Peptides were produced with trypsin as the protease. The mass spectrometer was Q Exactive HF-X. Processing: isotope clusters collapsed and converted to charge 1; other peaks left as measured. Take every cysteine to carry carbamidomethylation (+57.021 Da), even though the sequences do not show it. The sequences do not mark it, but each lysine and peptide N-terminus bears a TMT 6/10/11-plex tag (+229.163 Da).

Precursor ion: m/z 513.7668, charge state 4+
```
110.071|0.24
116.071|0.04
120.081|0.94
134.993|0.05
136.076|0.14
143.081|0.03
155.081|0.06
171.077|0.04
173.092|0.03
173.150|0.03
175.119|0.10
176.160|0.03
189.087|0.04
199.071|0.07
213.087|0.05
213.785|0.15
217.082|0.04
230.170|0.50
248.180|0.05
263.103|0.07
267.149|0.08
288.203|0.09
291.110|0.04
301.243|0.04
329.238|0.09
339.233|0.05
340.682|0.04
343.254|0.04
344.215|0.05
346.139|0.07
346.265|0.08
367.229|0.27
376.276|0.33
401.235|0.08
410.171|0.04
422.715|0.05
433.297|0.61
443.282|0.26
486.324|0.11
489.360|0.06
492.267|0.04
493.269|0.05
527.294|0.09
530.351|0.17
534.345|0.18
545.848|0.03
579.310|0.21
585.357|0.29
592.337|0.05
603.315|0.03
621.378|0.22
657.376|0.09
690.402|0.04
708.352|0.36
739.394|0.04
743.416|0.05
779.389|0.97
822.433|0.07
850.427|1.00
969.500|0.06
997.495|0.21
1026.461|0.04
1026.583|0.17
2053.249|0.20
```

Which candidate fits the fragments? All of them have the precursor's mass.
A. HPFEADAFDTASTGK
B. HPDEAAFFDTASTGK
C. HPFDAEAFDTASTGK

B

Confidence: firm, 99%
Identified fragments: immonium H at 110.071; immonium F at 120.081; internal-AA at 143.081; internal-TA-H2O at 155.081; internal-ST-H2O at 171.077; internal-TA at 173.092; internal-ST at 189.087; internal-DT-H2O at 199.071; internal-PD at 213.087; internal-DT at 217.082; intact tag at 230.170; internal-FD at 263.103; a1 at 339.233; b1 at 367.229; y1 at 376.276; internal-FFD at 410.171; y2 at 433.297; y3 at 534.345; b3 at 579.310; y4 at 621.378; b4 at 708.352; b5 at 779.389; a6 at 822.433; b6 at 850.427; a7 at 969.500; b7 at 997.495